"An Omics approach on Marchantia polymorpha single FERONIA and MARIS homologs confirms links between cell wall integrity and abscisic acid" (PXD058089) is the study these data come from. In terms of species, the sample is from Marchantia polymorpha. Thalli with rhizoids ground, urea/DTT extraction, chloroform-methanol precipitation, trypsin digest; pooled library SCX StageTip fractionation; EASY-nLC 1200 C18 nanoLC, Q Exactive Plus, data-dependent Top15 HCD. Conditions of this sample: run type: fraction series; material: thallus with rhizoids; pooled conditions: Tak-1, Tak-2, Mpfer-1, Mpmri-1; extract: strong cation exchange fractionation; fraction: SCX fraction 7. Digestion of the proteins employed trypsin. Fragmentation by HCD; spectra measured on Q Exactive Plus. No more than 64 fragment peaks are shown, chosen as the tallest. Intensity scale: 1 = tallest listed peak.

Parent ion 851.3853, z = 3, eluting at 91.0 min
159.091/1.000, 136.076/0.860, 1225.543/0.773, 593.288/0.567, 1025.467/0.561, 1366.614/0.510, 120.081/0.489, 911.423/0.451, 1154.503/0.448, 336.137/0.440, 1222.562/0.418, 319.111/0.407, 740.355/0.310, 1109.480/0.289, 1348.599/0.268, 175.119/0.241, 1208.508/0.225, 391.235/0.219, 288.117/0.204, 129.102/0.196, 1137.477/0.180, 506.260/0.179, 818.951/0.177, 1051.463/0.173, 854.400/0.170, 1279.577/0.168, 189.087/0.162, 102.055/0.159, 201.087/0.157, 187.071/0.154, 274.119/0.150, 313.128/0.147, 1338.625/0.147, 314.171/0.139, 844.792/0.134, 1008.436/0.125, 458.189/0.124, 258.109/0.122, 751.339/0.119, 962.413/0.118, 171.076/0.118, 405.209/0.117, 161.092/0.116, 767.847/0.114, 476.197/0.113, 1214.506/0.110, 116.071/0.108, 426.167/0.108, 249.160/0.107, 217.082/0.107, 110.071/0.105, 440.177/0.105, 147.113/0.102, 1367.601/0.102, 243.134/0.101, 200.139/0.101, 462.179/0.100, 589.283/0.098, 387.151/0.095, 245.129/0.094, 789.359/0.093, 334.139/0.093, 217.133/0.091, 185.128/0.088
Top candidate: STSEALEAFDYIAENGNFSTTER
ID confidence: 99%
Molecular formula: C109H162N28O43; Precursor mass error: -0.4 ppm; Backbone bonds with an ion: 16 of 22; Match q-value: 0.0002; Order taken from the database: S1-T2, S3-A5, E7-A8, F9-D10, T21-E22
Ions assigned: 175.119 (y1); 405.209 (y3); 506.260 (y4); 593.288 (y5); 740.355 (y6); 854.400 (y7); 911.423 (y8); 1025.467 (y9); 1154.503 (y10); 1225.543 (y11); 1338.625 (y12); 751.339 (y13++); 189.087 (b2); 476.197 (b5); 589.283 (b6); 789.359 (b8); 1051.463 (b10); 1214.506 (b11); 1008.436 (y9-NH3); 1137.477 (y10-NH3); 1208.508 (y11-NH3); 171.076 (b2-H2O); 258.109 (b3-H2O); 387.151 (b4-H2O); 458.189 (b5-H2O); 161.092 (a2); 185.128 (internal-AL); 201.087 (internal-EA); 217.082 (internal-SE); 243.134 (internal-LE); 288.117 (internal-SEA); 314.171 (internal-EAL); 334.139 (internal-AFD); 426.167 (internal-FDY); 102.055 (immonium E); 120.081 (immonium F); 136.076 (immonium Y)